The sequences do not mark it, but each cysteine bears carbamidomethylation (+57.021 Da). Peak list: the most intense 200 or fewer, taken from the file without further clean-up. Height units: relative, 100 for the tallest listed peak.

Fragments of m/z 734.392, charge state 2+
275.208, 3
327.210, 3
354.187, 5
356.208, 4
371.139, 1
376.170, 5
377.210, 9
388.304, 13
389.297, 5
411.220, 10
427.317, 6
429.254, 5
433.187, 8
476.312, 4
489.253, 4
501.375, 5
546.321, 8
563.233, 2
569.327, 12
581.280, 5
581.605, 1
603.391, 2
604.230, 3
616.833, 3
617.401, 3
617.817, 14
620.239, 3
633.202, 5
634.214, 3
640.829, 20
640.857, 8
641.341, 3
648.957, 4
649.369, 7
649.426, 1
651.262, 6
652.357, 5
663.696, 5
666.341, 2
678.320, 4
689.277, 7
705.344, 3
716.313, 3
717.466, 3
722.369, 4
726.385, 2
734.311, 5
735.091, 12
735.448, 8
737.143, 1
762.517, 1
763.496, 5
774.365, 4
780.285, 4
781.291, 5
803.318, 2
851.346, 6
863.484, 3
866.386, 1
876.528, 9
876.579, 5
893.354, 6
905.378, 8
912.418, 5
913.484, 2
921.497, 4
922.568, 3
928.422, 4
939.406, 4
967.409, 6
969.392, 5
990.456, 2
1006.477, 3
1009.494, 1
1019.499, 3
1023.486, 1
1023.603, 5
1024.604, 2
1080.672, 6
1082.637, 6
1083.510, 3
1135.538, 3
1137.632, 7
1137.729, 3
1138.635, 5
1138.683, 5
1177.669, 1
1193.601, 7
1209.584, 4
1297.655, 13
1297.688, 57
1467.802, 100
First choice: GLCGGFNNFIIKK (0.99)
Mods: only the fixed ones | Monoisotopic mass: 1466.7704 Da | Cleavages seen: 6 of 12 | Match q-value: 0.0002 | Observed mass: 1466.769 Da | Order not fixed by the main ion series: G1-L2, N7-F9
Ions assigned: y11 = 1297.688, y11-NH3++ = 640.829, y10++ = 569.327, y7 = 876.528, int. GFNN = 433.187, b11 = 1193.601, y10 = 1137.632, b7-NH3 = 689.277, b9 = 967.409, y8 = 1023.603, y4 = 501.375, y10 M+1 = 1138.635, y2 = 275.208, b8-NH3 = 803.318, y8 M+1 = 1024.604

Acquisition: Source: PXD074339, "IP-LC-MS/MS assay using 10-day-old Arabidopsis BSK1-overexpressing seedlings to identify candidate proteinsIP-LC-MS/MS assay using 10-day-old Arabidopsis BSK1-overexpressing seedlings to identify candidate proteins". Species of origin: Arabidopsis thaliana. Conditions of this sample: material: seedlings; time: 10 days; extract: anti-GFP immunoprecipitation. Cleaved with trypsin. Instrument: timsTOF Pro; fragmentation: CID.